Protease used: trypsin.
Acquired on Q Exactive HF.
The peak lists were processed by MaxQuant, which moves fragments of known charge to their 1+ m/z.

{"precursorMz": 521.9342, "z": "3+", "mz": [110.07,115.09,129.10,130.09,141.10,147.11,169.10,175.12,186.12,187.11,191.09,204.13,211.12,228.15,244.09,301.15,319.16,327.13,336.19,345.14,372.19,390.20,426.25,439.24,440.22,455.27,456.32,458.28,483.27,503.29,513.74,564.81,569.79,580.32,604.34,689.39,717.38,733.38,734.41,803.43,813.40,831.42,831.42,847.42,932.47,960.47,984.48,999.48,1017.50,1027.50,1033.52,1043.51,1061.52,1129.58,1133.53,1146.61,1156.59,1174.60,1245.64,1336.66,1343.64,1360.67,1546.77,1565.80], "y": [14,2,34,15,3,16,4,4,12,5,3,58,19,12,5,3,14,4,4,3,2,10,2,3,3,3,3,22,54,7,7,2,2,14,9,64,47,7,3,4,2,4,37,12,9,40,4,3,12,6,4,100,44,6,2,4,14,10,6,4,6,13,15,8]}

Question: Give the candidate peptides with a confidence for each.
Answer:
* ARPTGPHNETLADGK - almost certain

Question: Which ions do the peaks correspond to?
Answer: {"147.11": "y1", "204.13": "y2", "319.16": "y3", "390.20": "y4", "503.29": "y5", "604.34": "y6", "733.38": "y7", "847.42": "y8", "984.48": "y9", "569.79": "y11²⁺", "1336.66": "y13", "228.15": "b2", "426.25": "b4", "483.27": "b5", "580.32": "b6", "717.38": "b7", "831.42": "b8", "960.47": "b9", "1061.52": "b10", "1174.60": "b11", "1245.64": "b12", "1360.67": "b13", "129.10": "y1-H2O", "130.09": "y1-NH3", "186.12": "y2-H2O", "187.11": "y2-NH3", "301.15": "y3-H2O", "372.19": "y4-H2O", "211.12": "b2-NH3", "1043.51": "b10-H2O", "1156.59": "b11-H2O", "1343.64": "b13-NH3", "455.27": "a5", "689.39": "a7", "803.43": "a8", "932.47": "a9", "1033.52": "a10", "1146.61": "a11", "244.09": "NE internal", "327.13": "NET-H2O internal", "345.14": "NET internal", "110.07": "Imm-H"}